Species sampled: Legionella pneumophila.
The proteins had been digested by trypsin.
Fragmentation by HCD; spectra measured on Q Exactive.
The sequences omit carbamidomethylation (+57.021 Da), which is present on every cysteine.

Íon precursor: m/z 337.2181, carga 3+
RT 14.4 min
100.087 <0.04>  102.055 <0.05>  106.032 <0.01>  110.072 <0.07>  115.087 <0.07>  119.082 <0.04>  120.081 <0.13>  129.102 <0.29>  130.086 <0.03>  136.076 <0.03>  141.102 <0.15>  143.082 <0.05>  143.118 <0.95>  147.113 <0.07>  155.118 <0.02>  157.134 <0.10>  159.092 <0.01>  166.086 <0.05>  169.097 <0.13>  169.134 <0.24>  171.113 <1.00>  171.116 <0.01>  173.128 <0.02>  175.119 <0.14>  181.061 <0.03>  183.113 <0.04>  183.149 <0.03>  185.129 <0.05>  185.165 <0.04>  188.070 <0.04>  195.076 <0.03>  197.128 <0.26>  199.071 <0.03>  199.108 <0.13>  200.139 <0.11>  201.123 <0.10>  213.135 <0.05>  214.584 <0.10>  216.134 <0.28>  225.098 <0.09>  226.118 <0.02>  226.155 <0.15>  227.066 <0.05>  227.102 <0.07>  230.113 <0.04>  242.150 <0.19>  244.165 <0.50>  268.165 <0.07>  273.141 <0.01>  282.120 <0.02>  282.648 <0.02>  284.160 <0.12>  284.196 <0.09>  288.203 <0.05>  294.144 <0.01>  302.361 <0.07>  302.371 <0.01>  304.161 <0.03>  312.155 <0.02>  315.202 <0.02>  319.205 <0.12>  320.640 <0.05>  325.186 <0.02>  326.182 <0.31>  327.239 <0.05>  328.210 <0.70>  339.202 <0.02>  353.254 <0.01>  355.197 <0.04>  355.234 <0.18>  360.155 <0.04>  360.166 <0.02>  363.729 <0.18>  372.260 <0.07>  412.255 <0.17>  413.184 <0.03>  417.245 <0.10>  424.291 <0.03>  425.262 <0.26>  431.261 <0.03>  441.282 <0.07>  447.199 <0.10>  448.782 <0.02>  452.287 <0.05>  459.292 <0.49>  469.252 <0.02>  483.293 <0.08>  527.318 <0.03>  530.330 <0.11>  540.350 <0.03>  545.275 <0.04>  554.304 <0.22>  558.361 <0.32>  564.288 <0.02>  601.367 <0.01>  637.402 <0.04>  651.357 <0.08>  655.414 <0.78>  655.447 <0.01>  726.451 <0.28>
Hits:
#1 IGIAPVSKPK - 0.99
Modifications: none | Calculated mass: 1008.6332 Da | Error: -0.7 ppm | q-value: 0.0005 | Precursor neutral mass: 1008.632 Da
Annotation: 147.113 [y(1)+] | 244.165 [y(2)+] | 372.260 [y(3)+] | 459.292 [y(4)+] | 558.361 [y(5)+] | 655.414 [y(6)+] | 328.210 [y(6)++] | 726.451 [y(7)+] | 363.729 [y(7)++] | 448.782 [y(9)++] | 171.113 [b(2)+] | 284.196 [b(3)+] | 355.234 [b(4)+] | 452.287 [b(5)+] | 129.102 [y(1)-H2O+] | 130.086 [y(1)-NH3+] | 226.155 [y(2)-H2O+] | 441.282 [y(4)-H2O+] | 540.350 [y(5)-H2O+] | 637.402 [y(6)-H2O+] | 319.205 [y(6)-H2O++] | 143.118 [a(2)+] | 327.239 [a(4)+] | 424.291 [a(5)+] | 141.102 [internal AP-CO] | 157.134 [internal IA-CO] | 169.097 [internal AP] | 169.134 [internal PV-CO] | 185.129 [internal IA] | 197.128 [internal PV] | 216.134 [internal SK] | 242.150 [internal GIA] | 268.165 [internal APV] | 284.160 [internal PVS] | 315.202 [internal VSK] | 339.202 [internal GIAP] | 355.197 [internal APVS] | 412.255 [internal PVSK]